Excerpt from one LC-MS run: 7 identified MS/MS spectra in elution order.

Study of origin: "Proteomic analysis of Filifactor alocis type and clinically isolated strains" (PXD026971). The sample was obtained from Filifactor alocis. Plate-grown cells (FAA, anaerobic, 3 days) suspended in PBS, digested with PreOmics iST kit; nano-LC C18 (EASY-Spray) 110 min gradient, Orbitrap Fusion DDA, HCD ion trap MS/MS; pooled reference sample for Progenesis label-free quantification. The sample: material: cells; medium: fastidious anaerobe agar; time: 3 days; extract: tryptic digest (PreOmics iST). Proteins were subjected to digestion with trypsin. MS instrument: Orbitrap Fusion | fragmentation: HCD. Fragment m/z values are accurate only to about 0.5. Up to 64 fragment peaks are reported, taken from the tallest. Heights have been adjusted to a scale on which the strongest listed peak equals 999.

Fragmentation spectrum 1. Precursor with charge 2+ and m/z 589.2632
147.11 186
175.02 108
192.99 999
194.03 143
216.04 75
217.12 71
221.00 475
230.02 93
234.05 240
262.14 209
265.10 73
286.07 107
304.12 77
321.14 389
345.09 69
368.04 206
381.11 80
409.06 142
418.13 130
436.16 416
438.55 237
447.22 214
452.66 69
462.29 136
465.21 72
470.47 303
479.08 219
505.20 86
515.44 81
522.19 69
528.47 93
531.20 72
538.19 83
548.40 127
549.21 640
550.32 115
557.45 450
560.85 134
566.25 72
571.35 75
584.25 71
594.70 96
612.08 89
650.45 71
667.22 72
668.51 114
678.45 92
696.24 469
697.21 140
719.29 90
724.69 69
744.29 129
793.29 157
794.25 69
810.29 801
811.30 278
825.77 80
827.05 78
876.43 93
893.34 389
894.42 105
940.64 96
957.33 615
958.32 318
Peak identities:
  147.11 y1 +K
  234.05 y2 +S
  321.14 y3 +S
  436.16 y4 +D
  549.21 y5 +L
  696.24 y6 +F
  810.29 y7 +N
  957.33 y8 +M[Oxidation]
  479.08 y8^2+
  560.85 y9^2+ +Y
  221.00 b2 +GY
  368.04 b3 +M[Oxidation]
  216.04 y2-H2O
  304.12 y3-NH3
  418.13 y4-H2O
  531.20 y5-H2O
  793.29 y7-NH3
  612.08 b5-NH3
  192.99 a2
  550.32 y5 M+1
  697.21 y6 M+1
  794.25 y7-NH3 M+1
  811.30 y7 M+1
  958.32 y8 M+1
Suggested sequence: GYM[Oxidation]NFLDSSK (prob. 0.99)
Mass error: -0.2 ppm
Taxon: Filifactor alocis

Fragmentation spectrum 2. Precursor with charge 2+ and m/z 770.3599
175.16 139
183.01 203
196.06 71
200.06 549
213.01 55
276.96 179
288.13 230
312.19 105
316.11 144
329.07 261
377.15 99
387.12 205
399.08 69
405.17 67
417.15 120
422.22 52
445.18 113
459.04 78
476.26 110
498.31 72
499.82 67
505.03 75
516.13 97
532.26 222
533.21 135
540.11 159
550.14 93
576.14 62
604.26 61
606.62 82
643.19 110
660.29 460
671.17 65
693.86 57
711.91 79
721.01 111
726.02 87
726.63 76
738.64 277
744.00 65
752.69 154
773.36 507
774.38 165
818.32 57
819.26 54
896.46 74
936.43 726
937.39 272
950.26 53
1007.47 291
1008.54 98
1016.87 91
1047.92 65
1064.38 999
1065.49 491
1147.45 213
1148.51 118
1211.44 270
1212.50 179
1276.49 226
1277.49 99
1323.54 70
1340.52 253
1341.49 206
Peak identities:
  175.16 y1 +R
  288.13 y2 +L
  417.15 y3 +E
  532.26 y4 +D
  660.29 y5 +Q
  773.36 y6 +L
  387.12 y6^2+
  936.43 y7 +Y
  1007.47 y8 +A
  1064.38 y9 +G
  1211.44 y10 +M[Oxidation]
  1340.52 y11 +E
  200.06 b2 +AQ
  329.07 b3 +E
  476.26 b4 +M[Oxidation]
  604.26 b6 +GA
  643.19 y5-NH3
  1323.54 y11-NH3
  183.01 b2-NH3
  312.19 b3-NH3
  459.04 b4-NH3
  516.13 b5-NH3
  505.03 a5
  576.14 a6
  774.38 y6 M+1
  937.39 y7 M+1
  1008.54 y8 M+1
  1065.49 y9 M+1
  1212.50 y10 M+1
  1341.49 y11 M+1
Suggested sequence: AQEM[Oxidation]GAYLQDELR (prob. 0.99)
Mass error: +1.1 ppm
Taxon: Filifactor alocis

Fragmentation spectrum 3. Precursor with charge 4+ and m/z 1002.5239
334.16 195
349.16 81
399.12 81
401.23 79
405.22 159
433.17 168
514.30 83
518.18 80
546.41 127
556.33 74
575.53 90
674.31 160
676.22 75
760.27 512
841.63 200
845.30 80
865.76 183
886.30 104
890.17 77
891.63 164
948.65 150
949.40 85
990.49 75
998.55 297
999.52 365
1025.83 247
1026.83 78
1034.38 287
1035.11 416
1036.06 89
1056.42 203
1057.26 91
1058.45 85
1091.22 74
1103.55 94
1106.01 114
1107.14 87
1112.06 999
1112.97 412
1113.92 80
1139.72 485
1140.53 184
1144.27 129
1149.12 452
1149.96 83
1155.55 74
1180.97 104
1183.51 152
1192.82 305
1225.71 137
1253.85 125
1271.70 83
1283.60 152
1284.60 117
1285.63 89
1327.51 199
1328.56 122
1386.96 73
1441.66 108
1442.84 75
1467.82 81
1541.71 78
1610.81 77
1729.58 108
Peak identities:
  401.23 y3 +PER
  514.30 y4 +L
  998.55 y8
  556.33 y9^2+ +I
  1283.60 y11 +TA
  1467.82 y13 +AL
  891.63 y17^2+
  948.65 y18^2+ +N
  999.52 y19^2+ +T
  1034.38 y20^2+ +A
  1091.22 y21^2+ +I
  1139.72 y22^2+ +P
  760.27 y22^3+
  1253.85 y25^2+ +GGN
  1112.06 y33^3+
  334.16 b3 +FAD
  433.17 b4 +V
  546.41 b5 +L
  674.31 b6 +Q
  1056.42 b21^2+
  1541.71 b15-NH3
  405.22 a4
  518.18 a5
  1284.60 y11 M+1
Suggested sequence: FADVLQPGNHGTTYGGNPIATNTAAAALTAIIENKLPER (prob. 0.90)
Mass error: +2.9 ppm
Taxon: Filifactor alocis

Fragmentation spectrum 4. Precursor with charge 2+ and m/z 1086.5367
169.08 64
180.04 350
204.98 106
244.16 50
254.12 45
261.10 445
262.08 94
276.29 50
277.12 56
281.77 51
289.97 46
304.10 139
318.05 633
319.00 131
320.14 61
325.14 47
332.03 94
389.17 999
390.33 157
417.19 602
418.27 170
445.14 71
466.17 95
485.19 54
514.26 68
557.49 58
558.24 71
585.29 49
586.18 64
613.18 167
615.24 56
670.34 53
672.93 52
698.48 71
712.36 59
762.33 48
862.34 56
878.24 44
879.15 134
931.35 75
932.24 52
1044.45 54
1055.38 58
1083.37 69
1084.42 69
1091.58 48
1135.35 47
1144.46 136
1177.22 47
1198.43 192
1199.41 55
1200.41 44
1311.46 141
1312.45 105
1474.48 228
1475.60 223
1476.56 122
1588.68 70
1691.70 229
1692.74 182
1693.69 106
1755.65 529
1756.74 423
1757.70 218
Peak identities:
  466.17 y4
  613.18 y5 +M[Oxidation]
  712.36 y6 +V
  1083.37 y9 +EEL
  1198.43 y10 +D
  1311.46 y11 +I
  1474.48 y12 +Y
  1755.65 y15 +PAI
  261.10 b2 +IM[Oxidation]
  318.05 b3 +G
  417.19 b4 +V
  514.26 b5 +P
  585.29 b6 +A
  698.48 b7 +I
  289.97 a3
  389.17 a4
  670.34 a7
  418.27 b4 M+1
  1199.41 y10 M+1
  1312.45 y11 M+1
  1475.60 y12 M+1
  1756.74 y15 M+1
Suggested sequence: IM[Oxidation]GVPAIYIDEELVM[Oxidation]GFDK (prob. 0.99)
Mass error: +2.7 ppm
Taxon: Filifactor alocis

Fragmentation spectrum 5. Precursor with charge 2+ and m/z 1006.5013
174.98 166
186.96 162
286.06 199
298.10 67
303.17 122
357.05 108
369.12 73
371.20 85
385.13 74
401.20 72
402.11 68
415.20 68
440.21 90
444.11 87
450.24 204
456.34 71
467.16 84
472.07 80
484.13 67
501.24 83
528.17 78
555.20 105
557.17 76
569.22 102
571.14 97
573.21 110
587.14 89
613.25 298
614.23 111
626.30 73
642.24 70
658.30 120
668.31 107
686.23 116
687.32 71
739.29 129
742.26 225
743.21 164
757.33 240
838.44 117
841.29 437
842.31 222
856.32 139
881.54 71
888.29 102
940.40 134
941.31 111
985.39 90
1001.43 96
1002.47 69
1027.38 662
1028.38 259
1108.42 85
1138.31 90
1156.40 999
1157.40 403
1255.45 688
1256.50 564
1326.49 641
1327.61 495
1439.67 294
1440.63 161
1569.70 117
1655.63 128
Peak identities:
  174.98 y1 +R
  303.17 y2 +Q
  450.24 y3 +F
  613.25 y4 +Y
  742.26 y5 +E
  841.29 y6 +V
  940.40 y7 +V
  1027.38 y8 +S
  1156.40 y9 +E
  1255.45 y10 +V
  1326.49 y11 +A
  1439.67 y12 +L
  1655.63 y14 +SE
  186.96 b2 +GE
  286.06 b3 +V
  357.05 b4 +A
  444.11 b5 +S
  573.21 b6 +E
  686.23 b7 +L
  757.33 b8 +A
  856.32 b9 +V
  985.39 b10 +E
  555.20 b6-H2O
  668.31 b7-H2O
  739.29 b8-H2O
  658.30 a7
  614.23 y4 M+1
  842.31 y6 M+1
  1028.38 y8 M+1
  1157.40 y9 M+1
  1256.50 y10 M+1
  1327.61 y11 M+1
  1440.63 y12 M+1
Suggested sequence: GEVASELAVESVVEYFQR (prob. 0.99)
Mass error: -0.9 ppm
Taxon: Filifactor alocis

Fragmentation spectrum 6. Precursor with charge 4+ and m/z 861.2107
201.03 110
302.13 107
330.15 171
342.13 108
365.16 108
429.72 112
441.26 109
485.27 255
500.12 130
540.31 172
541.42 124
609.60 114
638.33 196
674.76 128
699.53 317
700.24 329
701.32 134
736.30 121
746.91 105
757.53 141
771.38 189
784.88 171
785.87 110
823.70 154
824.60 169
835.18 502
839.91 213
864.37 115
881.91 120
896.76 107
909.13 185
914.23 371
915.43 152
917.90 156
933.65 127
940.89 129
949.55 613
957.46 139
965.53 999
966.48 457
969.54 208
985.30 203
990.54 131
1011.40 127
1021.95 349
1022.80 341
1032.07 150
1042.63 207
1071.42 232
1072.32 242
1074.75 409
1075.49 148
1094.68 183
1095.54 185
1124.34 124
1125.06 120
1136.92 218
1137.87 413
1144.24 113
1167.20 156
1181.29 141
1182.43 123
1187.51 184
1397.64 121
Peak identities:
  896.76 y9
  1397.64 y14
  699.53 y14^2+
  835.18 y17^2+ +GVD
  914.23 y19^2+ +SA
  949.55 y20^2+ +A
  1074.75 y22^2+ +SY
  201.03 b2 +AE
  330.15 b3 +E
  500.12 b5 +LG
  700.24 b7 +VT
  965.53 b20^2+
  1071.42 b22^2+ +DP
  302.13 a3
  1124.34 y23^2+ or y34^3+
  701.32 b7 M+1
Suggested sequence: AEELGVTPLATIVSYASAGVDPSIM[Oxidation]GIGPVPASKK (prob. 0.90)
Mass error: +0.7 ppm
Taxon: Filifactor alocis

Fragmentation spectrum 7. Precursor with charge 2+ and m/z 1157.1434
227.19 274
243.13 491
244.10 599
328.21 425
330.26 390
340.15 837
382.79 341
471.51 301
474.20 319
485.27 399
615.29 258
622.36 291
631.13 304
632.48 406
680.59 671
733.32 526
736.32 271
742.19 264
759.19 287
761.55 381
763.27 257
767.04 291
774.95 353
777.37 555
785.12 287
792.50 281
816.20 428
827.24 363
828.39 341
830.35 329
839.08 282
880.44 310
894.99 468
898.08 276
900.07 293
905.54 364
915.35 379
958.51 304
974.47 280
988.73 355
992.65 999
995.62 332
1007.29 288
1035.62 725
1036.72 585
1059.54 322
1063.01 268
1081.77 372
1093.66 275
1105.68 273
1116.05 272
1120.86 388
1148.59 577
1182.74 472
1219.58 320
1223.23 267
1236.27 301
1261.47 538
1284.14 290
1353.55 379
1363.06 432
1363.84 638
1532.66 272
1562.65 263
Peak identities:
  244.10 y2 +PK
  680.59 y6
  1035.62 y10
  1363.06 y13 +DVI
  1562.65 y15 +TV
  227.19 y2-NH3
  243.13 b2-H2O
  485.27 b4-H2O
  733.32 b6-H2O
  622.36 a5
  1036.72 y10 M+1
Suggested sequence: EMELFTTVDVIGQGLPLLLPK (prob. 0.90)
Mass error: +0.9 ppm
Taxon: Filifactor alocis